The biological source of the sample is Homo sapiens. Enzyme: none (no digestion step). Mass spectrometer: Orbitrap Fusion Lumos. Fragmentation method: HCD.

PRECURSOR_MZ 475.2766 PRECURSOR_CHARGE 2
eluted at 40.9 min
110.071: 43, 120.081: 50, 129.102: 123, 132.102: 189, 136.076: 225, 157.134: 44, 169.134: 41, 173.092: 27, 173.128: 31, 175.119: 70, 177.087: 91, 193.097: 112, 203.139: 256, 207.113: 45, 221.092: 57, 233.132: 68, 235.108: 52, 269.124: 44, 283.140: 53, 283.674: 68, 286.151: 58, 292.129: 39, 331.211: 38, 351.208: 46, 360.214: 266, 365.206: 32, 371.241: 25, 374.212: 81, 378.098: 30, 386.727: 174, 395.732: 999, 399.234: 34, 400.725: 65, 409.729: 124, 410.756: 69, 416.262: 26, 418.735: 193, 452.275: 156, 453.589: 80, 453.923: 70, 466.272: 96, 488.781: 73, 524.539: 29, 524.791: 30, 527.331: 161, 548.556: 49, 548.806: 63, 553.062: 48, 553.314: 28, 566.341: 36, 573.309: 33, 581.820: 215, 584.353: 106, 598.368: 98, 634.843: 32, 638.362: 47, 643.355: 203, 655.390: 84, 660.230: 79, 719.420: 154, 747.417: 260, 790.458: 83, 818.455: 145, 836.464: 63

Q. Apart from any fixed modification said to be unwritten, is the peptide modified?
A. No, none.

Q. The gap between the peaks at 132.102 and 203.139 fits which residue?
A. The match is alanine (A): gap 71.037, residue mass 71.037.

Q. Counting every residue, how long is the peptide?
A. Residue count: 8.

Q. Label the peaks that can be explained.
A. y1 (132.102), y2 (203.139), y7++ (410.756), b2 (286.151), b3 (399.234), b4 (527.331), b5 (584.353), b6 (747.417), b6++ (374.212), b7 (818.455), b7++ (409.729), b2-NH3 (269.124), b5-H2O (566.341), b5-H2O++ (283.674), b6-H2O++ (365.206), b7-H2O++ (400.725), a3 (371.241), a6 (719.420), a7 (790.458), p-H2O++ (466.272), GYA internal (292.129), Imm-Y (136.076)

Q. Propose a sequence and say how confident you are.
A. ERIKGYAL (confident, 99%)

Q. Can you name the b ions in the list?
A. b2, b3, b4, b5, b6 and b7.

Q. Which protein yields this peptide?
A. SH2 domain-containing protein 4A (SH2D4A, Q9H788), residues 376 to 383.

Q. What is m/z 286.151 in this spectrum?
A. m/z 286.151 represents b2, namely the first 2 residues (ER), charge 1+.